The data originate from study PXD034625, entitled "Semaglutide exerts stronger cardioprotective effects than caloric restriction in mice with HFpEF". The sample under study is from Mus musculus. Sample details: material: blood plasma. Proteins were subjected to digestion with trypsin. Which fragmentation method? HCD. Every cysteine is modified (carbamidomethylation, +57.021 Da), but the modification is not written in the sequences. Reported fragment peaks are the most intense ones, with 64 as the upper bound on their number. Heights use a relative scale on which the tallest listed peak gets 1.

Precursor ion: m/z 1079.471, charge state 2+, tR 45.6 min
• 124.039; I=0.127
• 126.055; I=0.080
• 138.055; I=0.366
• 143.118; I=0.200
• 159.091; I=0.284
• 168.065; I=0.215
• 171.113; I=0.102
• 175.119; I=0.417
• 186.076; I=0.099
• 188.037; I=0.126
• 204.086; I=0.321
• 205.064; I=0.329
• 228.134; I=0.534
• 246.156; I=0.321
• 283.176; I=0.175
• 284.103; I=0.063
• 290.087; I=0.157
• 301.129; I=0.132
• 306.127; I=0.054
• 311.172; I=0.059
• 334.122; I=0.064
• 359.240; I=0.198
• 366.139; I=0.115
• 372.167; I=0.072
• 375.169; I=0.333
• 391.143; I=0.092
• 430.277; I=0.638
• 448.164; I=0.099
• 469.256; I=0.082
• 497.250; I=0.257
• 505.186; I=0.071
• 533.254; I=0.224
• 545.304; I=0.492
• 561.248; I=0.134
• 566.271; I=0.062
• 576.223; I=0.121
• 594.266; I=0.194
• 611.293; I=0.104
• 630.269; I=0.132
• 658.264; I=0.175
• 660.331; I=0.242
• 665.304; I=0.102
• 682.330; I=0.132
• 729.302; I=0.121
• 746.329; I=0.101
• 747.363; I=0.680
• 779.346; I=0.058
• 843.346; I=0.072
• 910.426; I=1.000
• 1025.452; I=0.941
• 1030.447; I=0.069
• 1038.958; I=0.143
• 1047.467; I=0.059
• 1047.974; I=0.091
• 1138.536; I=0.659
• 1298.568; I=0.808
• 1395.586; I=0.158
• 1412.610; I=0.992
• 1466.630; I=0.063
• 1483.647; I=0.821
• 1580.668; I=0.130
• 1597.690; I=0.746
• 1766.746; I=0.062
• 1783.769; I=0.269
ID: GIGM[Oxidation]WNANCLDYSDDALAR - confident
Elemental formula: C90H136N26O32S2
Cleavages seen: 17 of 18
Protein: Di-N-acetylchitobiase (Ctbs, Q8R242)
Protein's organism: Mus musculus
Precursor neutral mass: 2156.927 Da
Order not fixed by the main ion series: G1-I2
Fragment annotation: 910.426: y8 | 1412.610: y12 | 1025.452: y9 | 1483.647: y13 | 1298.568: y11 | 1597.690: y14 | 747.363: y7 | 1138.536: y10 | 430.277: y4 | 228.134: b3 | 545.304: y5 | 175.119: y1 | 375.169: b4 | 205.064: int GM[Oxidation] | 246.156: y2 | 159.091: immonium W | 1783.769: y15 | 497.250: b5-CH4SO | 660.331: y6 | 533.254: a5 | 143.118: a2 | 359.240: y3 | 658.264: b6-NH3 | 1395.586: y12-NH3 | 561.248: b5 | 682.330: b7-CH4SO | 301.129: int WN | 1580.668: y14-NH3 | 729.302: b7-NH3 | 611.293: b6-CH4SO | 171.113: b2 | 746.329: b7 | 448.164: int M[Oxidation]WN | 391.143: int GM[Oxidation]W | 1047.974: precursor-CH4SO²⁺ isotope | 372.167: int WNA | 843.346: b8-NH3 | 505.186: int GM[Oxidation]WN | 334.122: int M[Oxidation]W | 1466.630: y13-NH3 | 1766.746: y15-NH3 | 311.172: b4-CH4SO | 1047.467: precursor-CH4SO²⁺ | 306.127: int M[Oxidation]W-CO